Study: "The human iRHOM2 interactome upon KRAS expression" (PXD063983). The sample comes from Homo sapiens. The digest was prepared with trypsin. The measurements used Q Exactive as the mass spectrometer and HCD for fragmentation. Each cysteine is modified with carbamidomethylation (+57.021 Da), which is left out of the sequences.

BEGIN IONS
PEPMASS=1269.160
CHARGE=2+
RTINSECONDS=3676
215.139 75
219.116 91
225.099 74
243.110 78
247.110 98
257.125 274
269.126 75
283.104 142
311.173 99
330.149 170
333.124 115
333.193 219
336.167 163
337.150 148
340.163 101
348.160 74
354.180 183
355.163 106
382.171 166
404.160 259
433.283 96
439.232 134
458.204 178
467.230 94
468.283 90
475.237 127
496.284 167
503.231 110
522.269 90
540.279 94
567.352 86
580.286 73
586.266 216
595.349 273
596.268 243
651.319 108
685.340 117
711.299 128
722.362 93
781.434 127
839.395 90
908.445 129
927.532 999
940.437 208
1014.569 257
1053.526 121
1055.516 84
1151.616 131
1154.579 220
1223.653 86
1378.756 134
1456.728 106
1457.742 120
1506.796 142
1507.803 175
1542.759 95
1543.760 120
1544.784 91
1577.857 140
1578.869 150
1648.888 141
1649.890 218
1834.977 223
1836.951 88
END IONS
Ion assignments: 257.13 = b3 | 330.15 = int. M(ox)VT-H2O | 333.12 = int. GQM(ox) | 333.19 = y2 | 340.16 = b4-CH4SO | 348.16 = int. M(ox)VT | 404.16 = b4 | 439.23 = b5-CH4SO | 475.24 = a5 | 503.23 = b5 | 540.28 = b6-CH4SO | 586.27 = b6-H2O | 595.35 = int. PPSTLV | 685.34 = b7-H2O | 927.53 = y8 | 1014.57 = y9 | 1053.53 = b22++ | 1151.62 = y10 | 1378.76 = y13 | 1506.80 = y15 | 1507.80 = y15 isotope | 1577.86 = y16 | 1578.87 = y16 isotope | 1648.89 = y17 | 1649.89 = y17 isotope | 1834.98 = y18
Proposed peptide: AGQM(ox)VTVWAAGAGVAHSPPSTLVWK [99%]
Chemical formula: C115H177N31O32S
Matched intensity: 53%
Bond coverage: 13 of 24
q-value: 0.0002
Source protein: Lamin-B2 (LMNB2, Q03252)
Protein positions: 525-549
Species: Homo sapiens
Observed mass: 2536.305 Da